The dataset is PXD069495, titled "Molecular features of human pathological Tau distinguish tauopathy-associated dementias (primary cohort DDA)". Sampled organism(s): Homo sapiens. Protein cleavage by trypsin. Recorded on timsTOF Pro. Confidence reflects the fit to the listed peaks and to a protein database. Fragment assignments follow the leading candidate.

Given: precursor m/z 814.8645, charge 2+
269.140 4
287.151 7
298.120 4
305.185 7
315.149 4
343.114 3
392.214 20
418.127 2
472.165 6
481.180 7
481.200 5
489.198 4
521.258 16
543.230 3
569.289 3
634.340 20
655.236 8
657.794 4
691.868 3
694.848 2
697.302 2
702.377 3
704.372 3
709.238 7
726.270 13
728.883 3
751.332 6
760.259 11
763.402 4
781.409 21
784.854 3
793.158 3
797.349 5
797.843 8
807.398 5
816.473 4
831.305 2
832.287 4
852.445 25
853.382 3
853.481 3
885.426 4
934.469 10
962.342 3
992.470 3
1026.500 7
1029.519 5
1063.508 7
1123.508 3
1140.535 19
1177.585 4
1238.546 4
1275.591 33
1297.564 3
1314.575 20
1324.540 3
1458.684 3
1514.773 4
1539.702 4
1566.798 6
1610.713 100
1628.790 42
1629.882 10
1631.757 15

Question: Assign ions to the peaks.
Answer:
- 305.185: y_3 +SAK
- 392.214: y_4 +S
- 521.258: y_5 +E
- 634.340: y_6 +L
- 781.409: y_7 +F
- 852.445: y_8 +A
- 1026.500: y_9 +C(+71.04)
- 1140.535: y_10 +N
- 1314.575: y_11 +C(+71.04)
- 657.794: y_11^2+
- 315.149: b_2 +QW
- 489.198: b_3 +C(+71.04)
- 1324.540: b_10
- 763.402: y_7-18
- 1123.508: y_10-17
- 1297.564: y_11-17
- 298.120: b_2-17
- 472.165: b_3-17
- 760.259: b_5-17
- 831.305: b_6-17
- 287.151: a_2

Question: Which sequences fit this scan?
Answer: QWC(+71.04)NC(+71.04)AFLESSAK, probability 0.99